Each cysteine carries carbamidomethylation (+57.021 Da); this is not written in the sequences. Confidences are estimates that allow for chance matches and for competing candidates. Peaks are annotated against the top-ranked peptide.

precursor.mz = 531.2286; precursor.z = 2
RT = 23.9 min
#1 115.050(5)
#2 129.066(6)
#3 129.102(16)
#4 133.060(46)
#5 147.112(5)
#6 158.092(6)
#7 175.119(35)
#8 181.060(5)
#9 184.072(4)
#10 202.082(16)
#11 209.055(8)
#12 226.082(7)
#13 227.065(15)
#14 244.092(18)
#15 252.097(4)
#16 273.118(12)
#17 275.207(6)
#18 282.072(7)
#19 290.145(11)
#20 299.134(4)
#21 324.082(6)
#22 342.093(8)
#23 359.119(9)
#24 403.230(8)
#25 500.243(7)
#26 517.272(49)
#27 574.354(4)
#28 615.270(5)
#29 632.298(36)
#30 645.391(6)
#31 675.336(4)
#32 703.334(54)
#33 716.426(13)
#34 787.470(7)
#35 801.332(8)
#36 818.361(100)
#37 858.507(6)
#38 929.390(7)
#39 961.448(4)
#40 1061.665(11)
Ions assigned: 175.12 [y1] | 290.15 [y2] | 403.23 [y3] | 517.27 [y4] | 632.30 [y5] | 703.33 [y6] | 818.36 [y7] | 244.09 [b2] | 359.12 [b3] | 158.09 [y1-NH3] | 273.12 [y2-NH3] | 500.24 [y4-NH3] | 615.27 [y5-NH3] | 801.33 [y7-NH3] | 929.39 [y8-NH3] | 226.08 [b2-H2O] | 227.07 [b2-NH3] | 342.09 [b3-NH3]
Shortlist:
1. DQDADNLDR [0.99]
Modified residues: none
Precursor mass error: +0.5 ppm
Backbone bonds with an ion: 7 of 8
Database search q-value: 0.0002
Probably co-isolated: SNAAAAALDKK/2 at m/z 530.29, with 147.11 [y1] | 202.08 [b2] | 275.21 [y2] | 574.35 [y5] | 645.39 [y6] | 716.43 [y7] | 787.47 [y8] | 858.51 [y9]

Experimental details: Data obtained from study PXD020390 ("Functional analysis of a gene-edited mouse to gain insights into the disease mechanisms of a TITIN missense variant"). The sample was taken from Mus musculus. The sample: material: heart. Digest: trypsin. The data come from Q Exactive.